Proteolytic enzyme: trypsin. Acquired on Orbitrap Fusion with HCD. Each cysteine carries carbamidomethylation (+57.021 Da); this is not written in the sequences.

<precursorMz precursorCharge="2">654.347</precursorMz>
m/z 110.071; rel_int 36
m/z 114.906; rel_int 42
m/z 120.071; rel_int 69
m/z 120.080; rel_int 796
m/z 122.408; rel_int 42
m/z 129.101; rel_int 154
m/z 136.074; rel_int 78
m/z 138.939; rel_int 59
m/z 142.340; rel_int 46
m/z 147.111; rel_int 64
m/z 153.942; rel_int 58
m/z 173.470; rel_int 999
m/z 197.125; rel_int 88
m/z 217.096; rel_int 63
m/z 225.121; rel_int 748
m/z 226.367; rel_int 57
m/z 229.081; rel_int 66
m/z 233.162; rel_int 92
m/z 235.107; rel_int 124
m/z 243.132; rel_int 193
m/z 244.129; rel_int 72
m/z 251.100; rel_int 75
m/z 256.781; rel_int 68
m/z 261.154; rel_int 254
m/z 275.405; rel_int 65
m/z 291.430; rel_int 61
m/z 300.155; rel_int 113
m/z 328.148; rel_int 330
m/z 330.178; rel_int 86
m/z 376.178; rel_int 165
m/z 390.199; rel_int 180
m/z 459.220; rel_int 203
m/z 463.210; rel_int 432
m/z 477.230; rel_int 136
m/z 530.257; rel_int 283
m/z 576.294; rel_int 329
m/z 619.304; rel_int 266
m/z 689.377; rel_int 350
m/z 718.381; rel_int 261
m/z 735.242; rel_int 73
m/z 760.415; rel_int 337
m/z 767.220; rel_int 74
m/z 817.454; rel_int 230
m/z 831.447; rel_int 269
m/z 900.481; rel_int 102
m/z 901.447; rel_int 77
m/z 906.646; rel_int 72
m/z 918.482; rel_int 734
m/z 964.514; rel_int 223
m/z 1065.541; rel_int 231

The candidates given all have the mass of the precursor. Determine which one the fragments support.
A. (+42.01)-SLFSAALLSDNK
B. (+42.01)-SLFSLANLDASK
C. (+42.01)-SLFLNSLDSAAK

Choose A, (+42.01)-SLFSAALLSDNK.

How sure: 0.99
Annotation:
y1 +K: 147.111
y2 +N: 261.154
y3 +D: 376.178
y4 +S: 463.210
y5 +L: 576.294
y6 +L: 689.377
y7 +A: 760.415
y8 +A: 831.447
y9 +S: 918.482
y10 +F: 1065.541
b2 +(+42.01)-SL: 243.132
b3 +F: 390.199
b4 +S: 477.230
b6 +AA: 619.304
y1-H2O: 129.101
y2-NH3: 244.129
y9-NH3: 901.447
b2-H2O: 225.121
b4-H2O: 459.220
b5-H2O: 530.257
int(FS-H2O): 217.096
int(FS): 235.107
immonium F: 120.080